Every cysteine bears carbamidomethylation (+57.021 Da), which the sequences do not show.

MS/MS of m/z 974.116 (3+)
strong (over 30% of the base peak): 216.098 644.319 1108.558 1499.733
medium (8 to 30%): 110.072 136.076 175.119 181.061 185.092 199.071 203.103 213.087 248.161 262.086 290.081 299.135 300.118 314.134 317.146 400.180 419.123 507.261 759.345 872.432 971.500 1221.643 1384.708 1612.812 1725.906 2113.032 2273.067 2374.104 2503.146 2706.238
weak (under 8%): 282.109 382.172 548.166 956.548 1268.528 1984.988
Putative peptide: SQTTETCEEELIDYLHVLDHCVTK
Certainty: very strong, 99%
Modified residues: only the fixed ones | Elemental formula: C123H194N32O46S2 | Stretches of unproven order: S1-Q2, C21-V22, T23-K24
Marked peaks: 110.072 -> immonium H | 136.076 -> immonium Y | 185.092 -> int. TT-H2O | 199.071 -> b2-NH3 | 203.103 -> int. TT | 216.098 -> b2 | 248.161 -> y2 | 262.086 -> int. TC | 290.081 -> int. CE | 299.135 -> b3-H2O | 300.118 -> b3-NH3 | 317.146 -> b3 | 400.180 -> b4-H2O | 419.123 -> int. CEE | 507.261 -> y4 | 548.166 -> int. CEEE | 644.319 -> y5 | 759.345 -> y6 | 872.432 -> y7 | 971.500 -> y8 | 1108.558 -> y9 | 1221.643 -> y10 | 1384.708 -> y11 | 1499.733 -> y12 | 1612.812 -> y13 | 1725.906 -> y14 | 2113.032 -> y17 | 2273.067 -> y18 | 2374.104 -> y19 | 2503.146 -> y20

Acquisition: The study's record names Spodoptera frugiperda and Trichoplusia ni. Conditions of this sample: strain: Sf21; material: cells; extract: tryptic peptides, high pH reversed-phase prefractionated; method: MaxQuant Andromeda peak list, HCD FTMS. Digestion enzyme: trypsin. Fragment m/z values are singly charged equivalents where a charge could be assigned, and as recorded otherwise.